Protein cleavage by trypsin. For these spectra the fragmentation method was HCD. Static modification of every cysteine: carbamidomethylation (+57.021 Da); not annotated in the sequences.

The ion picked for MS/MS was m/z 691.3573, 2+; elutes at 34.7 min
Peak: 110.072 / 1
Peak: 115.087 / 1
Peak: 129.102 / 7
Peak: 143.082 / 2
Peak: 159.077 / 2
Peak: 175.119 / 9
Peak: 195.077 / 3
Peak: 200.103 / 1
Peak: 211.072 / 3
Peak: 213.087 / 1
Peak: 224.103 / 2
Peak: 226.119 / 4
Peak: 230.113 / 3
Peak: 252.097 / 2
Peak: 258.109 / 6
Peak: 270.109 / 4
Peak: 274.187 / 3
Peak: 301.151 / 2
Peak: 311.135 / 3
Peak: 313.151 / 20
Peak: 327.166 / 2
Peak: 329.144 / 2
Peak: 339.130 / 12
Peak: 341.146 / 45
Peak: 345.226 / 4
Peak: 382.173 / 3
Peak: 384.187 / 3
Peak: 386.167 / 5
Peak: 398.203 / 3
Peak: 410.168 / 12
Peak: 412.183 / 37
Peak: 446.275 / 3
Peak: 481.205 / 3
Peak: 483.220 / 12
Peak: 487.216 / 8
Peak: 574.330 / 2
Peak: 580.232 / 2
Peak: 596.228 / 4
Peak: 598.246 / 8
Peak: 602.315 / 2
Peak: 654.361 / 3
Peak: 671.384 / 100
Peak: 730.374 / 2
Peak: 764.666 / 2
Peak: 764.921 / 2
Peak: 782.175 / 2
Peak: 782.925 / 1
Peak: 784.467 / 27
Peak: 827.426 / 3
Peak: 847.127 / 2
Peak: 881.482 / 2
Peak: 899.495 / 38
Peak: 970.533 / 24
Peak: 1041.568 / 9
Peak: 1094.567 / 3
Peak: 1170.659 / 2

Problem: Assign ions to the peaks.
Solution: 671.384 (y6), 341.146 (b4), 899.495 (y8), 412.183 (b5), 784.467 (y7), 970.533 (y9), 313.151 (a4), 483.220 (b6), 1041.568 (y10), 175.119 (y1), 598.246 (b7), 258.109 (int(AAD)), 270.109 (b3), 226.119 (int(PQ)), 345.226 (y3), 446.275 (y4), 195.077 (b2-H2O), 384.187 (a5), 654.361 (y6-NH3), 230.113 (int(QT)), 274.187 (y2), 398.203 (int(PQTA)), 327.166 (int(PQT)), 574.330 (y5), 252.097 (b3-H2O), 329.144 (int(AAAD)), 159.077 (int(TG)), 143.082 (int(AA)), 580.232 (b7-H2O), 301.151 (int(QTA)), 881.482 (y8-H2O), 200.103 (int(GAA)), 213.087 (b2), 115.087 (int(AA-CO))

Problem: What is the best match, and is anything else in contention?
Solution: [Gln->pyro-Glu]-QTGAAADIPQTAVR, probability 0.99

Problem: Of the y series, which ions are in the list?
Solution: y1, y2, y3, y4, y5, y6, y7, y8, y9 and y10.